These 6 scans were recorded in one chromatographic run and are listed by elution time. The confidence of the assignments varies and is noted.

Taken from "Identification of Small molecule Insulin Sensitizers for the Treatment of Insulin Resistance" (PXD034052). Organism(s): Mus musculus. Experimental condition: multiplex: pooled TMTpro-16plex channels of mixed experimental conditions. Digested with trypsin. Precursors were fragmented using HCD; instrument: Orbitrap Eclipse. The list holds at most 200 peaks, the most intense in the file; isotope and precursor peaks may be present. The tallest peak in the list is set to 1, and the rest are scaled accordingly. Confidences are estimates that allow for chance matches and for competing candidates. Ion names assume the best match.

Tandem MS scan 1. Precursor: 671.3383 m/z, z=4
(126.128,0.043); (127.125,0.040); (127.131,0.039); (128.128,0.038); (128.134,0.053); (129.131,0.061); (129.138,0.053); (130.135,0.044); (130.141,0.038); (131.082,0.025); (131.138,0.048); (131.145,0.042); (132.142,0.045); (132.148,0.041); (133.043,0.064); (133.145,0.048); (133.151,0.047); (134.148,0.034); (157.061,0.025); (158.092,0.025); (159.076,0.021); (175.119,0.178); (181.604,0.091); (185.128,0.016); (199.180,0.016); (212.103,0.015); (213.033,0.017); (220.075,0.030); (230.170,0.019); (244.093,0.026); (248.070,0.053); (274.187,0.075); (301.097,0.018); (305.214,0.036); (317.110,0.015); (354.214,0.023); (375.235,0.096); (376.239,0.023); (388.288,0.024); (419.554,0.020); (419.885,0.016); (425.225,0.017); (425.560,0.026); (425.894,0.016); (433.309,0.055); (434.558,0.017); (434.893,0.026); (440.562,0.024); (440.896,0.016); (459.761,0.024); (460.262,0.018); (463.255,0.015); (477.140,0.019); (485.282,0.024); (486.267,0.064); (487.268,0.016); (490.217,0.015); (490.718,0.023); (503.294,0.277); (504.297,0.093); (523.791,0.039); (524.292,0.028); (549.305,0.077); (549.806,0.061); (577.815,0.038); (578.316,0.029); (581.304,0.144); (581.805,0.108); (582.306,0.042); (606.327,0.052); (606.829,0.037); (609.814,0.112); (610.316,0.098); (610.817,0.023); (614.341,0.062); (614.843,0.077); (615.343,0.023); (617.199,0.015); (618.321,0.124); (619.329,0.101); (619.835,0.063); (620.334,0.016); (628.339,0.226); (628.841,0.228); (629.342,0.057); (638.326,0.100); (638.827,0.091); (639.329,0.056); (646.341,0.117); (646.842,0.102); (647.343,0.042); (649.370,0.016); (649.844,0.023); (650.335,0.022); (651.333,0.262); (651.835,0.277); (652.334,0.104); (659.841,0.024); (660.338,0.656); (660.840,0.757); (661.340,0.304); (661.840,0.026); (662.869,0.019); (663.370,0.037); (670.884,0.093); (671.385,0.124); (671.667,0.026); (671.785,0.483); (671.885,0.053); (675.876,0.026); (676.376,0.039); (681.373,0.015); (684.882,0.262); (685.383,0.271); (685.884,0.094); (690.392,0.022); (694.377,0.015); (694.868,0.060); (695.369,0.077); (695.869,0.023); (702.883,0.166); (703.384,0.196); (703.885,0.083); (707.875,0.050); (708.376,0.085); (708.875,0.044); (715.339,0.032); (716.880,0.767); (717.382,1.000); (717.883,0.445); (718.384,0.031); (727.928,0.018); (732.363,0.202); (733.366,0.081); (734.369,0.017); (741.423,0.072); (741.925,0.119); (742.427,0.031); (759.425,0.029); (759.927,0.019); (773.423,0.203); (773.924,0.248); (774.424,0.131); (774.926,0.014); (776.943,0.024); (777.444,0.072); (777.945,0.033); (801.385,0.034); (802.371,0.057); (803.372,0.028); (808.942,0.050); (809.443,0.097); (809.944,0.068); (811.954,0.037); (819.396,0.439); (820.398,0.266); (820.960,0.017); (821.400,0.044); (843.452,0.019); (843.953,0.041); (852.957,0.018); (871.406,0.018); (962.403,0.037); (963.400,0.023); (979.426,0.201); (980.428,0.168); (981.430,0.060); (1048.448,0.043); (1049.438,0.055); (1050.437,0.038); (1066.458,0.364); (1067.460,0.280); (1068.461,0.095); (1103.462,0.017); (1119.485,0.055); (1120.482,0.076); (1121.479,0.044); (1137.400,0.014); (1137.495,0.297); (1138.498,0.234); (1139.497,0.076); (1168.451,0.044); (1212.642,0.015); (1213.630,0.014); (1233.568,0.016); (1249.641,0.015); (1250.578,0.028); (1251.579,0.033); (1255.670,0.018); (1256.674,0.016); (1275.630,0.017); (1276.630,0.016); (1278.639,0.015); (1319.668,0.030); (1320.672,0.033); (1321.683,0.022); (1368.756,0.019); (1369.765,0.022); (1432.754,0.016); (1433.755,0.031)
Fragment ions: 126.128 is tag reporter | 127.125 is tag reporter | 127.131 is tag reporter | 128.128 is tag reporter | 128.134 is tag reporter | 129.131 is tag reporter | 129.138 is tag reporter | 130.135 is tag reporter | 130.141 is tag reporter | 131.082 is internal GT-CO | 131.138 is tag reporter | 131.145 is tag reporter | 132.142 is tag reporter | 132.148 is tag reporter | 133.043 is C(cam) immonium | 133.145 is tag reporter | 133.151 is tag reporter | 134.148 is tag reporter | 158.092 is y1-NH3 | 159.076 is internal GT | 175.119 is y1 | 185.128 is internal IA | 212.103 is internal PN | 220.075 is internal SC[Carbamidomethyl]-CO | 244.093 is internal QD | 248.070 is internal SC[Carbamidomethyl] | 274.187 is y2 | 305.214 is tag ion | 317.110 is internal SND | 354.214 is b3++ | 375.235 is y3 | 376.239 is y3 isotope | 459.761 is b5++ | 460.262 is b5++ isotope | 477.140 is internal C[Carbamidomethyl]SND | 485.282 is y4-H2O | 486.267 is y4-NH3 | 487.268 is y4-NH3 isotope | 490.217 is y8++ | 503.294 is y4 | 504.297 is y4 isotope | 523.791 is b6++ | 524.292 is b6++ isotope | 581.304 is b7++ | 581.805 is b7++ isotope | 582.306 is b7++ 2nd isotope | 609.814 is b8++ | 610.316 is b8++ isotope | 610.817 is b8++ 2nd isotope | 618.321 is y5 | 619.329 is y5 isotope | 620.334 is y5 2nd isotope | 651.333 is b9-H2O++ | 651.835 is b9-H2O++ isotope | 652.334 is b9-H2O++ 2nd isotope | 660.338 is b9++ | 660.840 is b9++ isotope | 661.340 is b9++ 2nd isotope | 661.840 is b9++ 3rd isotope | 690.392 is b3-NH3 | 707.875 is b10-H2O++ | 708.376 is b10-H2O++ isotope | 708.875 is b10-H2O++ 2nd isotope | 715.339 is y6-NH3 | 716.880 is b10++ | 717.382 is b10++ isotope | 717.883 is b10++ 2nd isotope | 718.384 is b10++ 3rd isotope | 732.363 is y6 | 733.366 is y6 isotope | 734.369 is y6 2nd isotope | 773.423 is b11++ | 773.924 is b11++ isotope | 774.424 is b11++ 2nd isotope | 774.926 is b11++ 3rd isotope | 801.385 is y7-H2O | 802.371 is y7-NH3 | 803.372 is y7-NH3 isotope | 808.942 is b12++ | 809.443 is b12++ isotope | 809.944 is b12++ 2nd isotope | 819.396 is y7 | 820.398 is y7 isotope | 821.400 is y7 2nd isotope | 843.452 is b13-H2O++ | 962.403 is y8-NH3 | 963.400 is y8-NH3 isotope | 979.426 is y8 | 980.428 is y8 isotope | 981.430 is y8 2nd isotope | 1048.448 is y9-H2O | 1049.438 is y9-NH3 | 1050.437 is y9-NH3 isotope | 1066.458 is y9 | 1067.460 is y9 isotope | 1068.461 is y9 2nd isotope | 1119.485 is y10-H2O | 1137.495 is y10 | 1138.498 is y10 isotope | 1139.497 is y10 2nd isotope | 1250.578 is y11 | 1251.579 is y11 isotope | 1255.670 is b9-CH4SO | 1256.674 is b9-CH4SO isotope | 1319.668 is b9 | 1320.672 is b9 isotope | 1321.683 is b9 2nd isotope | 1368.756 is b10-CH4SO | 1369.765 is b10-CH4SO isotope | 1432.754 is b10
Top candidate: [TMTpro]-M[Oxidation]VRPNQDGTLIASC[Carbamidomethyl]SNDQTVR
Certainty: confident
Modifications: a TMTpro tag on the N-terminus, oxidation on M1 and carbamidomethylation on C14
Precursor error: +2.1 ppm
Intensity explained: 70%
Source protein: Platelet-activating factor acetylhydrolase IB subunit beta (Pafah1b1, P63005)

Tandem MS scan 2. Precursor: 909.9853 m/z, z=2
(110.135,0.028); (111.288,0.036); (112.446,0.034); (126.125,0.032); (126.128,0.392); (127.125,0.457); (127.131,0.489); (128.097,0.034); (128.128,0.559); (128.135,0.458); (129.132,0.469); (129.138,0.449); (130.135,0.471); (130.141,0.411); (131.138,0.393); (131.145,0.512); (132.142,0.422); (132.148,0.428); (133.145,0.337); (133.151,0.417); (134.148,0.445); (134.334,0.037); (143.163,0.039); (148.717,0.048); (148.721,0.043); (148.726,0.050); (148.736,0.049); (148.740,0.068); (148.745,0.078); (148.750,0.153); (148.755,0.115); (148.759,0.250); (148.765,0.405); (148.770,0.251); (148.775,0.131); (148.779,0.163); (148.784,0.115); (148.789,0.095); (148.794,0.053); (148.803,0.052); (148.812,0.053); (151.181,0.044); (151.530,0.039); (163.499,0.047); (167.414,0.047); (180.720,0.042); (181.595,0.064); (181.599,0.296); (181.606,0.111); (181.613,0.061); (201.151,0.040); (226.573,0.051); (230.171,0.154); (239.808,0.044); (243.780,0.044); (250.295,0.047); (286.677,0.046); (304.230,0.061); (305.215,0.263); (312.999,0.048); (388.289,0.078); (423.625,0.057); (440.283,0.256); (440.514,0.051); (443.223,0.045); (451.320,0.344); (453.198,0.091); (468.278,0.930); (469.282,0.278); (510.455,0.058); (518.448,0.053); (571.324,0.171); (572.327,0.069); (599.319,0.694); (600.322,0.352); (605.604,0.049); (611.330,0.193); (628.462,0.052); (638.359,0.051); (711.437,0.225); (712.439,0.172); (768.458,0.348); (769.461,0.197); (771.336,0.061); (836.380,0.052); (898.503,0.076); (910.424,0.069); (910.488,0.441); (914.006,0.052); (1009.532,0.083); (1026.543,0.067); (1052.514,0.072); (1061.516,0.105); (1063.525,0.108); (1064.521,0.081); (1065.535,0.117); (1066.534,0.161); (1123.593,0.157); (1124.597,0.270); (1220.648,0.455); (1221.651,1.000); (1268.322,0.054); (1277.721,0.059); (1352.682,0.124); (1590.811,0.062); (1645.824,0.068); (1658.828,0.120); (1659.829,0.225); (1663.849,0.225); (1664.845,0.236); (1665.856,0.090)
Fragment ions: 126.125 is tag reporter | 126.128 is tag reporter | 127.125 is tag reporter | 127.131 is tag reporter | 128.128 is tag reporter | 128.135 is tag reporter | 129.132 is tag reporter | 129.138 is tag reporter | 130.135 is tag reporter | 130.141 is tag reporter | 131.138 is tag reporter | 131.145 is tag reporter | 132.142 is tag reporter | 132.148 is tag reporter | 133.145 is tag reporter | 133.151 is tag reporter | 134.148 is tag reporter | 305.215 is tag ion | 440.283 is a1 | 451.320 is y1 | 453.198 is internal PPEE | 468.278 is b1 | 469.282 is b1 isotope | 571.324 is a2 | 572.327 is a2 isotope | 599.319 is b2 | 600.322 is b2 isotope | 711.437 is y3 | 712.439 is y3 isotope | 768.458 is y4 | 769.461 is y4 isotope | 1026.543 is y6 | 1123.593 is y7 | 1220.648 is y8
Top candidate: [TMTpro]-YMPPEEGPYK[TMTpro]
Certainty: confident
Modifications: a TMTpro tag on the N-terminus and a TMTpro tag on K10
Precursor error: +2.3 ppm
Intensity explained: 59%
Source protein: Filamin-C (Flnc, Q8VHX6)

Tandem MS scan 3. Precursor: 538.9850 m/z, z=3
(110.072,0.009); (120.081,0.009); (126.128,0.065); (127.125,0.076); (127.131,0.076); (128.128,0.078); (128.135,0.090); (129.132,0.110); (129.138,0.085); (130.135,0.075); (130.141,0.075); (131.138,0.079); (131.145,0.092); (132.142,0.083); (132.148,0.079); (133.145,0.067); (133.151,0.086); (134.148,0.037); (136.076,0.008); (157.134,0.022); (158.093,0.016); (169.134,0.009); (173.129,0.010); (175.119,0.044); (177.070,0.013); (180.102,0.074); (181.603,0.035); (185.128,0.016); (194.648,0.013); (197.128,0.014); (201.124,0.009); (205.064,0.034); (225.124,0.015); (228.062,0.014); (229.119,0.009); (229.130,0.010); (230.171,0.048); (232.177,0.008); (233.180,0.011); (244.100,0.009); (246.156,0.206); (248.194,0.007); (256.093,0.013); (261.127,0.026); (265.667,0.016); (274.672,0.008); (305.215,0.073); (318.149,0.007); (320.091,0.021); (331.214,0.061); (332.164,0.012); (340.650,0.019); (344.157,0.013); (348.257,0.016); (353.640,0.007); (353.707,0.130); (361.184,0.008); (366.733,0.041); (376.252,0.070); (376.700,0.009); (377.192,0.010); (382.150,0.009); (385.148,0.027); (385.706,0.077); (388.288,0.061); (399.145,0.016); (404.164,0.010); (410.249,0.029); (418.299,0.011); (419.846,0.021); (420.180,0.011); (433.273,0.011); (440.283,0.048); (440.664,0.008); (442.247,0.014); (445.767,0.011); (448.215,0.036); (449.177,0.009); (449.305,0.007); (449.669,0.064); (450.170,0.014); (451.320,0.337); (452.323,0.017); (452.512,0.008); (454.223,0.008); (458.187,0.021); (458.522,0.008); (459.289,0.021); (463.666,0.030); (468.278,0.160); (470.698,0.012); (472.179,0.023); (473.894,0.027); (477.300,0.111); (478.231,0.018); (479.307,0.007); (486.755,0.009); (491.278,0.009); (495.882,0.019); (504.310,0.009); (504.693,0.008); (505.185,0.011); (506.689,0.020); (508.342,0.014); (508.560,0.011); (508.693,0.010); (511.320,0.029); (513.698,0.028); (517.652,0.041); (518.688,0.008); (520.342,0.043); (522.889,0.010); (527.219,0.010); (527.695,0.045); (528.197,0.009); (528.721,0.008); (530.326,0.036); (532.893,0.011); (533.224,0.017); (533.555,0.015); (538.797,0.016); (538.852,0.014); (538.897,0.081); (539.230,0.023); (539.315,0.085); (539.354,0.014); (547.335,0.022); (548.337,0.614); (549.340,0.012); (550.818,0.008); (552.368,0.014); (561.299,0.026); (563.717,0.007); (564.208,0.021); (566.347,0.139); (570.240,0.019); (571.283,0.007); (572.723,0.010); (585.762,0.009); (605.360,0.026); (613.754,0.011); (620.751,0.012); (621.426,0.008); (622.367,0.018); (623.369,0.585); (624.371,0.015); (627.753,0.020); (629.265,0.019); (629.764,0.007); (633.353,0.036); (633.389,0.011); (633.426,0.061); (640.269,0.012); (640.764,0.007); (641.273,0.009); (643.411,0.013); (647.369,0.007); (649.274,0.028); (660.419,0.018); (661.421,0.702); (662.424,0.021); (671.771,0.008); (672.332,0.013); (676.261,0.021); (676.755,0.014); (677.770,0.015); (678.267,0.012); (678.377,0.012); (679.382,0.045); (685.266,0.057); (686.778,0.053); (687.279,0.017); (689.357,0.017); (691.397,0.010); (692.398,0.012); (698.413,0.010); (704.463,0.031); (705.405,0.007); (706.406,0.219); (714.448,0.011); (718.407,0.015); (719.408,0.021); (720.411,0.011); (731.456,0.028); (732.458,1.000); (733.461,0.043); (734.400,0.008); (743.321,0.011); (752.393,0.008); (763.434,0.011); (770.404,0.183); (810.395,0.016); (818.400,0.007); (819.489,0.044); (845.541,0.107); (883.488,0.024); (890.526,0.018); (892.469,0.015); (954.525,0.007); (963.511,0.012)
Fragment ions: 126.128 is tag reporter | 127.125 is tag reporter | 127.131 is tag reporter | 128.128 is tag reporter | 128.135 is tag reporter | 129.132 is tag reporter | 129.138 is tag reporter | 130.135 is tag reporter | 130.141 is tag reporter | 131.138 is tag reporter | 131.145 is tag reporter | 132.142 is tag reporter | 132.148 is tag reporter | 133.145 is tag reporter | 133.151 is tag reporter | 134.148 is tag reporter | 157.134 is internal AL-CO | 177.070 is internal M[Oxidation]G-CO | 185.128 is internal AL | 205.064 is internal M[Oxidation]G | 261.127 is internal IM[Oxidation] | 274.672 is y2-H2O++ | 305.215 is tag ion | 318.149 is internal IM[Oxidation]G | 320.091 is internal M[Oxidation]GD | 332.164 is internal AIM[Oxidation] | 348.257 is a1 | 353.707 is y4-CH4SO++ | 376.252 is b1 | 376.700 is y4-H2O++ | 377.192 is y4-NH3++ | 385.706 is y4++ | 410.249 is y5-CH4SO++ | 442.247 is y5++ | 449.305 is a2 | 451.320 is y1 | 452.323 is y1 isotope | 459.289 is b2-H2O | 477.300 is b2 | 517.652 is prec-CH4SO+++ | 520.342 is a3 | 530.326 is b3-H2O | 548.337 is b3 | 549.340 is b3 isotope | 566.347 is y2 | 605.360 is y3-H2O | 623.369 is y3 | 624.371 is y3 isotope | 633.426 is a4 | 643.411 is b4-H2O | 661.421 is b4 | 662.424 is b4 isotope | 704.463 is a5 | 706.406 is y4-CH4SO | 714.448 is b5-H2O | 732.458 is b5 | 733.461 is b5 isotope | 752.393 is y4-H2O | 770.404 is y4 | 819.489 is y5-CH4SO | 845.541 is b6 | 883.488 is y5 | 890.526 is y6-CH4SO | 954.525 is y6
Top candidate: [TMTpro]-ATALAIM[Oxidation]GDK[TMTpro]
Certainty: confident
Modifications: a TMTpro tag on the N-terminus, oxidation on M7 and a TMTpro tag on K10
Precursor error: +1.5 ppm
Intensity explained: 69%
Source protein: Prolow-density lipoprotein receptor-related protein 1 (Lrp1, Q91ZX7)

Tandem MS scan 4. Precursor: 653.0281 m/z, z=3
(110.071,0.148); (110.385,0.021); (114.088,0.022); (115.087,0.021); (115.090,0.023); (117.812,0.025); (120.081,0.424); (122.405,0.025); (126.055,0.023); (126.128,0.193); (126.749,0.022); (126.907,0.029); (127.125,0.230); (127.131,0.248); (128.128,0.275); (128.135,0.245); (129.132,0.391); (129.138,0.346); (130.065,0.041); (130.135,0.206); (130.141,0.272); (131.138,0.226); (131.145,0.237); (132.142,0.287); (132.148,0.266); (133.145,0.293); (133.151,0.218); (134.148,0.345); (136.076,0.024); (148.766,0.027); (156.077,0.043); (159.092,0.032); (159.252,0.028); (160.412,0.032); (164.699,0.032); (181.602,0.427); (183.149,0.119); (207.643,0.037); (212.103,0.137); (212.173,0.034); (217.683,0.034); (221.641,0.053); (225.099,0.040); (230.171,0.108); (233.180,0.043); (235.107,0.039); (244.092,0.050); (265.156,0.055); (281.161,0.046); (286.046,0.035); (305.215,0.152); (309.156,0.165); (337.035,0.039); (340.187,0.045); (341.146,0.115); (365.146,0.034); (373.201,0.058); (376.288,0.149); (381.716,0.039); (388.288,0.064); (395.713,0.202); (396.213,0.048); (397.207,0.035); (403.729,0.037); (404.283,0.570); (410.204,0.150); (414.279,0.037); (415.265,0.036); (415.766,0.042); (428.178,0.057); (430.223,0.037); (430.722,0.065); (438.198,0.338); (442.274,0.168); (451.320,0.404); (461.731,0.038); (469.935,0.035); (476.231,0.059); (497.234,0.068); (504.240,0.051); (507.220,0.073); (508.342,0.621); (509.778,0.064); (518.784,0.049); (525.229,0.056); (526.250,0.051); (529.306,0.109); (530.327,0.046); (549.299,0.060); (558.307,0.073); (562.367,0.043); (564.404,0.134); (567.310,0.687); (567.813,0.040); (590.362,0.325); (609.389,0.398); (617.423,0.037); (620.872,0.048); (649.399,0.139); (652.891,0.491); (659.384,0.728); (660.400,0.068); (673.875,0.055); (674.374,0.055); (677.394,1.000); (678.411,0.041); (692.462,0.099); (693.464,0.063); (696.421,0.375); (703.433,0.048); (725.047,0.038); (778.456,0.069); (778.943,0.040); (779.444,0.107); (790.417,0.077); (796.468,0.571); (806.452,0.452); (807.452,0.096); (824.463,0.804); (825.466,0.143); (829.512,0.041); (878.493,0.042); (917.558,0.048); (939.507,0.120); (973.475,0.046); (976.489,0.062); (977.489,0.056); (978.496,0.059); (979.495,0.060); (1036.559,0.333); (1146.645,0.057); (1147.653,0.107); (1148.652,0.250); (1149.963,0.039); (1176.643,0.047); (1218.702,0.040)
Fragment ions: 120.081 is F immonium | 126.128 is tag reporter | 127.125 is tag reporter | 127.131 is tag reporter | 128.128 is tag reporter | 128.135 is tag reporter | 129.132 is tag reporter | 129.138 is tag reporter | 130.135 is tag reporter | 130.141 is tag reporter | 131.138 is tag reporter | 131.145 is tag reporter | 132.142 is tag reporter | 132.148 is tag reporter | 133.145 is tag reporter | 133.151 is tag reporter | 134.148 is tag reporter | 159.092 is W immonium | 212.103 is internal PN | 235.107 is internal SF | 244.092 is internal NE | 305.215 is tag ion | 309.156 is internal PPN | 341.146 is internal PNE | 376.288 is a1 | 404.283 is b1 | 428.178 is internal PNES | 438.198 is internal PPNE | 451.320 is y1 | 508.342 is y2 | 509.778 is y7-H2O++ | 518.784 is y7++ | 525.229 is internal PPNES | 558.307 is y8-H2O++ | 562.367 is a2 | 567.310 is y8++ | 567.813 is y8++ isotope | 590.362 is b2 | 609.389 is y3 | 649.399 is a3 | 659.384 is b3-H2O | 677.394 is b3 | 678.411 is y4-H2O | 696.421 is y4 | 796.468 is a4 | 806.452 is b4-H2O | 807.452 is b4-H2O isotope | 824.463 is b4 | 825.466 is b4 isotope | 939.507 is y6 | 1036.559 is y7
Top candidate: [TMTpro]-VWSFPPNESTGK[TMTpro]
Certainty: confident
Modifications: a TMTpro tag on the N-terminus and a TMTpro tag on K12
Precursor error: +1.2 ppm
Intensity explained: 71%
Source protein: Anaphase-promoting complex subunit 4 (Anapc4, Q91W96)

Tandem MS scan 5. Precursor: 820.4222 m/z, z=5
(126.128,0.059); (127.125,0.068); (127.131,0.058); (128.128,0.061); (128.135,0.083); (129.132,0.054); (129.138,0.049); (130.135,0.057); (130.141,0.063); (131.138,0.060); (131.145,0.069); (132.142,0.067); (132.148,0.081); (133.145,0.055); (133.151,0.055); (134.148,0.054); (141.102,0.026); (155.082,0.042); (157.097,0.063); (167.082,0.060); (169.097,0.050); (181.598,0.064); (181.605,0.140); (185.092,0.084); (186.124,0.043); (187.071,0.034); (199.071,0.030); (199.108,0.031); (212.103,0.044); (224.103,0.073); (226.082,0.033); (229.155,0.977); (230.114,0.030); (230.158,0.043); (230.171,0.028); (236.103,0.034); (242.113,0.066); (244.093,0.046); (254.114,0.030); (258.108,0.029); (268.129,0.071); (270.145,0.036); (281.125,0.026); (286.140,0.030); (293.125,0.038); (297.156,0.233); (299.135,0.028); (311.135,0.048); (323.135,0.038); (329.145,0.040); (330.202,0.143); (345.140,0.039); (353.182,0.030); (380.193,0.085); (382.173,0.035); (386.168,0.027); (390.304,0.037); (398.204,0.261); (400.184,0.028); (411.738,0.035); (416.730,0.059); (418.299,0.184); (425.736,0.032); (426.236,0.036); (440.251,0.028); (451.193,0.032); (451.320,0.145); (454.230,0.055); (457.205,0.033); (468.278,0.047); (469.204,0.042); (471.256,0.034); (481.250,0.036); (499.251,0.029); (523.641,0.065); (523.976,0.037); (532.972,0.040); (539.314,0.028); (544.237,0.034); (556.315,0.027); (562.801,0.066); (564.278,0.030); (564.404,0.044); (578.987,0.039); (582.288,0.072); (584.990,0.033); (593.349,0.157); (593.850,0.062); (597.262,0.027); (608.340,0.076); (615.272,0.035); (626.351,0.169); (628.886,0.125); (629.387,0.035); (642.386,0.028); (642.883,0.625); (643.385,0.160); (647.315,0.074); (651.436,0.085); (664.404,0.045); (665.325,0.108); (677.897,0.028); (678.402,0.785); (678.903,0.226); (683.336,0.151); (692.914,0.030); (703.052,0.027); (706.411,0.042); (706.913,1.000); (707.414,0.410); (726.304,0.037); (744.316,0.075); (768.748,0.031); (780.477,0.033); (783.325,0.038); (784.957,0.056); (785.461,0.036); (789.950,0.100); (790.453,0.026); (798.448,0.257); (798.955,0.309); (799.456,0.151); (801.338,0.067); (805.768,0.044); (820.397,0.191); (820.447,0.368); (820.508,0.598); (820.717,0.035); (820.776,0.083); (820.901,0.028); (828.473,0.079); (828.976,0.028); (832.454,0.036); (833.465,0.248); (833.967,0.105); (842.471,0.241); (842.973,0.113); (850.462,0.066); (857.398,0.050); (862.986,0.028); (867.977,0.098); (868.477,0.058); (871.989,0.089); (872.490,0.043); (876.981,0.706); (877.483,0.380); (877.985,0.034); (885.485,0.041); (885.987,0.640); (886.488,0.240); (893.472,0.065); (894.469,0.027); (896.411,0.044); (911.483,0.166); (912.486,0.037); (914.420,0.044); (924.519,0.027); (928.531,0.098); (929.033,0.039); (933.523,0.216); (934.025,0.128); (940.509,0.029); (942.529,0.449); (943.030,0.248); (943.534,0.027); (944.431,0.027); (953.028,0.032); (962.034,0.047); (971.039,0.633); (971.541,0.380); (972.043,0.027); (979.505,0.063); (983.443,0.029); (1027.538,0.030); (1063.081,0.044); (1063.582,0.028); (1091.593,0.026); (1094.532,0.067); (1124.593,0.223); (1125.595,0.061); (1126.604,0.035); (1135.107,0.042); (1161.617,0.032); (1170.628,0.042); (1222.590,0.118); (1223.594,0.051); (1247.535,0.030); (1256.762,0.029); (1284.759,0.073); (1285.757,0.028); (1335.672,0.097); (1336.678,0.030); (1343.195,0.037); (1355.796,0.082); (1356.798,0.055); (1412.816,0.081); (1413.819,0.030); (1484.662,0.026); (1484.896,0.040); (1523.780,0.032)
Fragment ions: none
Top candidate: no confident match

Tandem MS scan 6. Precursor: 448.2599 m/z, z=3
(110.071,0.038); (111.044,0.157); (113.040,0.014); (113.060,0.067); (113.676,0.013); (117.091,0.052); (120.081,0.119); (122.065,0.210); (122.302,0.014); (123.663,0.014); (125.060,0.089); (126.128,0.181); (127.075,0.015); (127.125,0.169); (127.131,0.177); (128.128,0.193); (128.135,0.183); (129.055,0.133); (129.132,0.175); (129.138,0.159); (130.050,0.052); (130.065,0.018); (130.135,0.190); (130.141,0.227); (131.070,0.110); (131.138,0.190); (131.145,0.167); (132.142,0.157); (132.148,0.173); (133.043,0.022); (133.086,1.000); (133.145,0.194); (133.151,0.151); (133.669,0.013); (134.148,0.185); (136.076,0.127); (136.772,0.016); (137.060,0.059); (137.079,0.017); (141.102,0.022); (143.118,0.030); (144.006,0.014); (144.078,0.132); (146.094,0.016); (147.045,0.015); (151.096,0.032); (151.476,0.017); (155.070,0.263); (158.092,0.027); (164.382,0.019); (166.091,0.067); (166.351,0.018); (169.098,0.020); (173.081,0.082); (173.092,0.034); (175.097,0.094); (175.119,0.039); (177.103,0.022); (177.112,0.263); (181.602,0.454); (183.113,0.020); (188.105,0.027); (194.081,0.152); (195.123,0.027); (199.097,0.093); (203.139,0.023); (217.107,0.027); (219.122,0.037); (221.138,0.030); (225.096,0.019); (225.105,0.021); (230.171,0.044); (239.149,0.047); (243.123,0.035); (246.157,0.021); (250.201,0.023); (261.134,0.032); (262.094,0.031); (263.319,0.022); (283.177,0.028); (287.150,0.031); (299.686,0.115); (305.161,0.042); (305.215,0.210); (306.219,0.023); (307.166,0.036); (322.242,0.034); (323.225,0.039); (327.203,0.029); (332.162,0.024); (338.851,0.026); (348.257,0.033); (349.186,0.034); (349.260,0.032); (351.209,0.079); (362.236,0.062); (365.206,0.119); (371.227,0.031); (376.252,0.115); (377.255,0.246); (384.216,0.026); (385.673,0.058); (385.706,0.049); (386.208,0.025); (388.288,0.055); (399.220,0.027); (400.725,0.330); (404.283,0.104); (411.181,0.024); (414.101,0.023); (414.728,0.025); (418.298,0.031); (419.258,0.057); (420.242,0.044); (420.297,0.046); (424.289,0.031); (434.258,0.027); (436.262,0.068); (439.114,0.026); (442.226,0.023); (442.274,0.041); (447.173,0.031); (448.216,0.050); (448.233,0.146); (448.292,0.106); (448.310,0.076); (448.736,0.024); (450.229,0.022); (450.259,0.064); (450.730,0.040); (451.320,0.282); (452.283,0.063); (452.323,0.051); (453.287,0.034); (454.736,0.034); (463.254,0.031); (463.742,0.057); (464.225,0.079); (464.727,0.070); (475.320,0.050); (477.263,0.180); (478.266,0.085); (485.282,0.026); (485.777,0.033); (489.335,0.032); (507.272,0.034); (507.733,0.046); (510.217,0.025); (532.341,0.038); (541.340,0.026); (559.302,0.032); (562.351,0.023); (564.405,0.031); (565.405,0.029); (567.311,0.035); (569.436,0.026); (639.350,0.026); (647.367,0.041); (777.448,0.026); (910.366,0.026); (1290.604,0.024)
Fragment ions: none
Top candidate: unassigned